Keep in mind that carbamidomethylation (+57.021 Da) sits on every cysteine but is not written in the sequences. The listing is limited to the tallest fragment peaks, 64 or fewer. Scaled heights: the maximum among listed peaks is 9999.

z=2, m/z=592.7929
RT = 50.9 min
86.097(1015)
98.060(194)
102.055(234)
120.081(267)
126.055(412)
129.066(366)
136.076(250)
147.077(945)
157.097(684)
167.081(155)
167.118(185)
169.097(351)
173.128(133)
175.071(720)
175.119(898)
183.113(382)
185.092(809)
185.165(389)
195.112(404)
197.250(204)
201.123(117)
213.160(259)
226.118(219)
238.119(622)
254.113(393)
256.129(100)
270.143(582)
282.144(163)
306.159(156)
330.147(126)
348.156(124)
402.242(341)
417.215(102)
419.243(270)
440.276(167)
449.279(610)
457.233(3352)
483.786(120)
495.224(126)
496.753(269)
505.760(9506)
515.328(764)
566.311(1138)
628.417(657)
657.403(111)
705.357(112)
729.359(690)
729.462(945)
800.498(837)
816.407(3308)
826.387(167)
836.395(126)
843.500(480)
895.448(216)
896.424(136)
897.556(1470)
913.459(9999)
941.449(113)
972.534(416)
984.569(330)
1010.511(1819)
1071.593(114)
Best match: SSPPSYFLMR (99%)
Theoretical neutral mass: 1183.5696 Da | Explained intensity: 74% | Bond coverage: 7 of 9 | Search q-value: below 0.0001 | From protein: HTH APSES-type domain-containing protein (SMACR_04680, A0A8S8ZTE3) | Organism: Sordaria macrospora | Observed mass: 1183.571 Da | Order not shown by the fragments: S5-Y6
Peak identities:
mz,ion
175.119,y1
306.159,y2
419.243,y3
566.311,y4
816.407,y6
913.459,y7
457.233,y7++
1010.511,y8
505.760,y8++
175.071,b2
895.448,y7-H2O
896.424,y7-NH3
496.753,y8-H2O++
254.113,b3-H2O
147.077,a2
157.097,int SP-CO
167.081,int SP-H2O
167.118,int PP-CO
185.092,int SP
195.112,int PP
282.144,int SPP
330.147,int PSY-H2O
348.156,int PSY
495.224,int PSYF
705.357,int PPSYFL
86.097,Imm-L/I
120.081,Imm-F
136.076,Imm-Y

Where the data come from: The material is from Sordaria macrospora. The sample: strain: R19027 (wild type); genotype: wild type; genome: PRJNA391581; material: mycelium; time: 7 days; medium: BMM liquid medium; method: trypsin digestion, pH 8. The protein sample was treated with trypsin for digestion.